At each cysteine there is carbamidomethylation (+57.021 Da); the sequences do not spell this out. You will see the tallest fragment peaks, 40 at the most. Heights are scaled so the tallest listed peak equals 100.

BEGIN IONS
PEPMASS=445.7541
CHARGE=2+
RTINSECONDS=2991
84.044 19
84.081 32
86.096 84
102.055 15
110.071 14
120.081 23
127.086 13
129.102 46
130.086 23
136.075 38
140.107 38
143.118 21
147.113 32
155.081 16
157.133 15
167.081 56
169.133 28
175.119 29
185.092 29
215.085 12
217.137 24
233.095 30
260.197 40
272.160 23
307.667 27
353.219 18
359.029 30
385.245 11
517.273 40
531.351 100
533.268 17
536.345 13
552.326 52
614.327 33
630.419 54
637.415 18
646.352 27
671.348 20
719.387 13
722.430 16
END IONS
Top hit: EMVSK[Propionyl]LK, probability 0.90
Elemental formula: C39H71N9O12S | Precursor error: -0.7 ppm | Intensity explained: 41% | Bond coverage: 4 of 6 | Protein: 6-phosphogluconate dehydrogenase, decarboxylating (PGD, P52209) | Residues: 60-66 | Protein's organism: Homo sapiens | Observed mass: 889.494 Da | Residues whose order the peaks leave open: E1-M2, S4-K5
Peaks accounted for:
y1 147.113
y2 260.197
y4 531.351
y5 630.419
y1-18 129.102
y1-17 130.086
a1 102.055
a2 233.095
internal-SK[Propionyl]L 385.245
imm(E-18) 84.044
imm(K-17) 84.081
imm(L/I) 86.096

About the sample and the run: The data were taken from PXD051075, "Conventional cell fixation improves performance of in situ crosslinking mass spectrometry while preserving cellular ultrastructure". Species listed for the study: Escherichia coli and Homo sapiens. Sample conditions: strain: A549; material: cells; treatment: 4% formaldehyde fixation; dose: 1 mM labeling reagent; time: 30 min labeling; medium: Ham's F-12K with 10% FBS. Digestion: trypsin. Peptides were fragmented with HCD and the spectra were recorded on Orbitrap Eclipse.